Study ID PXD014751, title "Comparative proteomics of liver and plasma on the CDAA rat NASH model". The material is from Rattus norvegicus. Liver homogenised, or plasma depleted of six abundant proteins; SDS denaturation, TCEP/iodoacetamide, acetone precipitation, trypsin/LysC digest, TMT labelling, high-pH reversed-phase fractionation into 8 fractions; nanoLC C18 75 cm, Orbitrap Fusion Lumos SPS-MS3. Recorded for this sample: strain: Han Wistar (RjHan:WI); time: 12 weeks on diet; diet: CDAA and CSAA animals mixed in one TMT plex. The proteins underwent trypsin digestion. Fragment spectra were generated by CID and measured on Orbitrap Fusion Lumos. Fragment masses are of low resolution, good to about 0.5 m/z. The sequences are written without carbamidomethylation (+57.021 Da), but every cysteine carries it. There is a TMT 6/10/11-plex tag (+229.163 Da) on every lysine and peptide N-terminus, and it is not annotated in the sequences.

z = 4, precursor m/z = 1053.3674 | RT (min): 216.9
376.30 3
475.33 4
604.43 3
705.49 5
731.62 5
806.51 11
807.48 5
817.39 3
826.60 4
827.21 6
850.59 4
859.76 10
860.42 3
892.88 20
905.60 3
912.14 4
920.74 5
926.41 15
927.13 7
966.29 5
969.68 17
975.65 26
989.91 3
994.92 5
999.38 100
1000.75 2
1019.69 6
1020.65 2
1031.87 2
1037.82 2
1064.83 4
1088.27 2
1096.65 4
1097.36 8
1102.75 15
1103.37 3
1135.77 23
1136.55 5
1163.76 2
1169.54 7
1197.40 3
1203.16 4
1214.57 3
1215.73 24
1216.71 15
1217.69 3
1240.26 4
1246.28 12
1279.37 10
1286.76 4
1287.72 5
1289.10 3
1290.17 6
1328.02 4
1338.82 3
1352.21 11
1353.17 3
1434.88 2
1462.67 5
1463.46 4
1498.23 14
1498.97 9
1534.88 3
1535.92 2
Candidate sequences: {"IGGIGTVPVGRVETGVLKPGMVVTFAPVNVTTEVK as its M+1 isotope": "uncertain, 45%", "IGGIGTVPVGRVETGVLKPGMVVTFAPVN(deam)VTTEVK": "outside chance, 30%", "IGGIGTVPVGR(cit)VETGVLKPGMVVTFAPVNVTTEVK": "outside chance, 10%"}
Measured neutral mass: 4209.440 Da (M+1 peak)
Assignments under the best match: b26+++ at 999.38, b25+++ at 975.65, y9 at 1215.73, b30+++ at 1135.77, b23+++ at 892.88, y9 M+1 at 1216.71, b24+++ at 926.41, b29+++ at 1102.75, b26++ at 1498.23, y5 at 806.51, b22+++ at 859.76, y7 at 1019.69, b25++ at 1462.67, y5 M+1 at 807.48, y4 at 705.49, y10 at 1286.76, y2 at 475.33, y1 at 376.30, y3 at 604.43, y6 at 905.60, y12 at 1534.88, y7 M+1 at 1020.65, y12 M+1 at 1535.92